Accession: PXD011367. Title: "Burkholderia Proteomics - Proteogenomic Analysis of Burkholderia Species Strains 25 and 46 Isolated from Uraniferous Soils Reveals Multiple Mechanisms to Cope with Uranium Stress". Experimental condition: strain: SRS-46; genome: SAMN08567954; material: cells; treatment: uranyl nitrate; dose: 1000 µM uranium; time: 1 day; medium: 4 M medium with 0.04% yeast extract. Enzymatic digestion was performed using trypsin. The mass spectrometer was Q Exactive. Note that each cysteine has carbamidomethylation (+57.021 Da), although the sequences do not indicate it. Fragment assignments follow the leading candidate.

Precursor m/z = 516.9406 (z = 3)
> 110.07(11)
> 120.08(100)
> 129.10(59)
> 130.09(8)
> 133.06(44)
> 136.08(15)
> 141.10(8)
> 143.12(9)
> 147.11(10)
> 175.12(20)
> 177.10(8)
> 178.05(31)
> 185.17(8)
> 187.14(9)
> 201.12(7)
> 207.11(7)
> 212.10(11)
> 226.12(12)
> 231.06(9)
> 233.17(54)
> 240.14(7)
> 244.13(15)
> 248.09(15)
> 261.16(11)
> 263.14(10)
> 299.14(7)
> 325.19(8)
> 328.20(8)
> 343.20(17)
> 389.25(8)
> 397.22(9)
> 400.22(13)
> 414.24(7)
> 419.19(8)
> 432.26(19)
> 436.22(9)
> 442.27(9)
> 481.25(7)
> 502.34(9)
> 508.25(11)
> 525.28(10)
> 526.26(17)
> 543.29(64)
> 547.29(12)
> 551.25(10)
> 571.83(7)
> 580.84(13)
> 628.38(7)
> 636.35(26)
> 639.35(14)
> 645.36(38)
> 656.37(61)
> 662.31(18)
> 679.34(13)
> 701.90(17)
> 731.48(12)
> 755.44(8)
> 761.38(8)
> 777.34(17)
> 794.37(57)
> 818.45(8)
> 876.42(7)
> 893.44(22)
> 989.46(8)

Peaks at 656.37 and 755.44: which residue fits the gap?
The gap amounts to 99.07; the matching residue is valine (V) at residue mass 99.07.

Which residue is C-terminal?
It is asparagine (N).

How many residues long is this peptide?
It has 14 residues.

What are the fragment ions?
133.06 is y1 +N; 248.09 is y2 +D; 551.25 is y5 +VGF; 679.34 is y6 +K; 794.37 is y7 +D; 893.44 is y8 +V; 328.20 is b3 +KQA; 543.29 is b5 +SQ; 656.37 is b6 +L; 755.44 is b7 +V; 231.06 is y2-NH3; 662.31 is y6-NH3; 777.34 is y7-NH3; 876.42 is y8-NH3; 240.14 is b2-NH3; 397.22 is b4-H2O; 525.28 is b5-H2O; 526.26 is b5-NH3; 263.14 is b5-H2O++; 639.35 is b6-NH3; 628.38 is a6; 244.13 is int. DK; 343.20 is int. VDK; 400.22 is int. ASQL; 432.26 is int. KVGF; 442.27 is int. VDKV; 120.08 is immonium F

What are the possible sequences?
KQASQLVDKVGFDN [near certain, 99%]